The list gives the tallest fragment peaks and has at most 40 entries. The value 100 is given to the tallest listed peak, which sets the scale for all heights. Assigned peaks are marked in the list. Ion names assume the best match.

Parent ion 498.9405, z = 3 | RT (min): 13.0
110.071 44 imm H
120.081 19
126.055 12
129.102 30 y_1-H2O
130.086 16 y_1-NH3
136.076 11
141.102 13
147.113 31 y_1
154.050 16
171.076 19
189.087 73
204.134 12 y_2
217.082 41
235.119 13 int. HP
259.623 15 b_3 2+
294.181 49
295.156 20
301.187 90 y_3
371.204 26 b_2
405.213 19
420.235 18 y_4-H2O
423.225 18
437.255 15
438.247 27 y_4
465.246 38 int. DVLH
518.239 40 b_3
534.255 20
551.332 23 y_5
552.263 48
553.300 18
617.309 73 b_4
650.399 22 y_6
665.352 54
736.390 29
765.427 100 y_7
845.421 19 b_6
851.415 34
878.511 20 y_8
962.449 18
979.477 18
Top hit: K[GG]QM[Oxidation]VIDVLHPGK (0.99)
Mods: a diglycine remnant of ubiquitin on K1 and oxidation on M3; Elemental formula: C65H111N19O19S; Calculated monoisotopic mass: 1493.8024 Da; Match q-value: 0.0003; Precursor neutral mass: 1493.800 Da; Order taken from the database: K1-Q2

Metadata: organism=Mus musculus. Recorded for this sample: material: liver tissue; health: hepatocellular carcinoma. The digest was prepared with trypsin. Instrument: Orbitrap Fusion; fragmentation: HCD.